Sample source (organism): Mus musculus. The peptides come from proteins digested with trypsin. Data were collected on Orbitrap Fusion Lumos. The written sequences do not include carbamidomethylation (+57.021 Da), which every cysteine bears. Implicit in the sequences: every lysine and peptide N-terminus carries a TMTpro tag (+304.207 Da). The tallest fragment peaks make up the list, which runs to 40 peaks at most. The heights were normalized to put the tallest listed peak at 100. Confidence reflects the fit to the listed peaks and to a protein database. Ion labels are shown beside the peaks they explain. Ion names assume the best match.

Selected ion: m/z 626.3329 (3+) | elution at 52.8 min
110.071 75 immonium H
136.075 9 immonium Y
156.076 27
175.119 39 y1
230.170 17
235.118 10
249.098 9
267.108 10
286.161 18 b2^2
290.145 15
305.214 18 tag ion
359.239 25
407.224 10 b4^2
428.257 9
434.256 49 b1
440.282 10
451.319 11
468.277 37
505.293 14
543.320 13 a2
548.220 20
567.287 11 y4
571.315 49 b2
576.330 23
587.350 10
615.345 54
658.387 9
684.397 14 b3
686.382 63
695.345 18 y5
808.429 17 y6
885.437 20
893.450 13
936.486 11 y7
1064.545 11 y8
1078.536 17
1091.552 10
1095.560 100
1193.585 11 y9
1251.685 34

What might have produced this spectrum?
  EHIEQQIQTYQR (very high)

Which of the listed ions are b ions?
b1, b2, b3 and b4.

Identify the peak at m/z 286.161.
The ion b2^2 accounts for m/z 286.161: the first 2 residues (EH), charge 2+.

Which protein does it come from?
Exocyst complex component 7 (Exoc7, O35250), residues 572 to 583; number of other genes with the same peptide: 1.